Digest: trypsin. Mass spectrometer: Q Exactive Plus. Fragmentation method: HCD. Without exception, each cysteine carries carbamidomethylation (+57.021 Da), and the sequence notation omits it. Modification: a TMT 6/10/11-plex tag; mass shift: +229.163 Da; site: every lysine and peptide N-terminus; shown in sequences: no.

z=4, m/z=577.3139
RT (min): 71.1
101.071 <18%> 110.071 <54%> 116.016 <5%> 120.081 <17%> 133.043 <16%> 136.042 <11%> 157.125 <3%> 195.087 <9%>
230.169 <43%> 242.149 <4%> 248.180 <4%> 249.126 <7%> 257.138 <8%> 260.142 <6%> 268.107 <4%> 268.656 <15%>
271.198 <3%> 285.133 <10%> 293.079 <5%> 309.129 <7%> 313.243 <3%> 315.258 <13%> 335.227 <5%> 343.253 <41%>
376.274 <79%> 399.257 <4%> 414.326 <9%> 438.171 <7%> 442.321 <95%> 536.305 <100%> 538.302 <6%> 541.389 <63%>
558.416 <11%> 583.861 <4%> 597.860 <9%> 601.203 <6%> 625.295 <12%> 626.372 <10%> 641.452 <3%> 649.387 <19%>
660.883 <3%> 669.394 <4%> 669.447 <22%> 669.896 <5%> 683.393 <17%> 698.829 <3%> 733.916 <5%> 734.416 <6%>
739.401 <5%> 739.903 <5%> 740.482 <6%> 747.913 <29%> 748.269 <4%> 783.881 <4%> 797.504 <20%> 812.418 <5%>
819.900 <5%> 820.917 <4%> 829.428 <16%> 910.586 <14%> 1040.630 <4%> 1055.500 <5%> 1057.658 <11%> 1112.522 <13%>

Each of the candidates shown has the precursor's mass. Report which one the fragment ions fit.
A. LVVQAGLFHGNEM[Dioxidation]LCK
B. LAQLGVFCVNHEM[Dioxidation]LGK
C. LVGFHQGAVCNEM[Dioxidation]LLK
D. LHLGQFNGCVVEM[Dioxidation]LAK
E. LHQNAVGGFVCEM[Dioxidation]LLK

LVVQAGLFHGNEM[Dioxidation]LCK, option A. The number of matched b and y ions is 23 for A, 2 for B, 3 for C, 2 for D and 2 for E.

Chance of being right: 0.90
Peak annotations: 536.305 y2; 442.321 b2; 376.274 y1; 541.389 b3; 110.071 immonium H; 230.169 whole tag; 343.253 b1; 747.913 b12^2; 669.447 b4; 797.504 b6; 649.387 y3; 101.071 immonium Q; 683.393 b11^2; 120.081 immonium F; 133.043 immonium C(cam); 829.428 b13^2; 268.656 y2^2; 910.586 b7; 1112.522 y7; 315.258 a1; 625.295 y8^2; 1057.658 b8; 626.372 b10^2; 285.133 internal FH; 597.860 b9^2; 195.087 internal HG; 414.326 a2; 257.138 internal FH-CO; 438.171 internal HGNE; 309.129 internal HGN; 260.142 y2-NH3^2; 740.482 b5; 293.079 internal EM[Dioxidation]; 812.418 y4; 739.903 b12-NH3^2+i; 739.401 b12-NH3^2; 1055.500 y6; 783.881 y11^2; 820.917 b13-NH3^2; 242.149 internal AGL; 1040.630 b8-NH3; 698.829 y9^2; 641.452 a4